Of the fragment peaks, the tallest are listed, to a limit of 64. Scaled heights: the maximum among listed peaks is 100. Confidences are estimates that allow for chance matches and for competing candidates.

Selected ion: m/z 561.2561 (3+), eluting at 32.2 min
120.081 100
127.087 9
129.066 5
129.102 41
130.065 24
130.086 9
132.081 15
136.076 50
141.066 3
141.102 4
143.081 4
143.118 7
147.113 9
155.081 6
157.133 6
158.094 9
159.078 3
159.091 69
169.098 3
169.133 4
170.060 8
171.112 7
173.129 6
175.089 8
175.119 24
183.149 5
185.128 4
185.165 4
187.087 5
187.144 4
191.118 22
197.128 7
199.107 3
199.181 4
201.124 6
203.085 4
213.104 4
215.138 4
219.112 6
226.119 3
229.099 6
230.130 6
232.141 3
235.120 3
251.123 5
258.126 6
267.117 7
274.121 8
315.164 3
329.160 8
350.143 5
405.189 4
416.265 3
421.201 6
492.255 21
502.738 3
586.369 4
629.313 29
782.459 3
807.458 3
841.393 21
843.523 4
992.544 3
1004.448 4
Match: AFWAAMYPDHPYGR
Match probability: 0.99
PTMs: none
Chemical formula: C80H104N20O19S
Theoretical neutral mass: 1680.7507 Da
Explained intensity: 60%
Backbone bonds with an ion: 8 of 13
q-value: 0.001
Measured neutral mass: 1680.746 Da
Order not fixed by the main ion series: A1-F2, A4-M6, P8-D9, P11-Y12
Explained peaks:
y1 +R 175.119
y2 +G 232.141
y4 +PY 492.255
y5 +H 629.313
y5^2 315.164
y7 +PD 841.393
y7^2 421.201
y8 +Y 1004.448
y8^2 502.738
b2 +AF 219.112
b3 +W 405.189
y1-NH3 158.094
a2 191.118
int. AA 143.081
int. AM-CO 175.089
int. AM 203.085
int. HP 235.120
int. AAM 274.121
int. WAA 329.160
int. PDH 350.143
imm F 120.081
imm Y 136.076
imm W 159.091

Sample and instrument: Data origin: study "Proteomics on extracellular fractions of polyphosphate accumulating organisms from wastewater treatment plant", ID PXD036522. Recorded for this sample: organism: polyphosphate accumulating organism enrichment (Ca. Accumulibacter, Dechloromonas); material: extracellular polymeric substances of enrichment biomass; treatment: 13C-acetate labelling; medium: mineral medium with acetate and yeast extract; setting: anaerobic-aerobic sequencing batch reactor, end of aerobic phase; extract: alkaline EPS extraction (0.1 M NaOH, 80 °C). Enzyme: trypsin. Acquisition details: instrument Q Exactive, fragmentation HCD.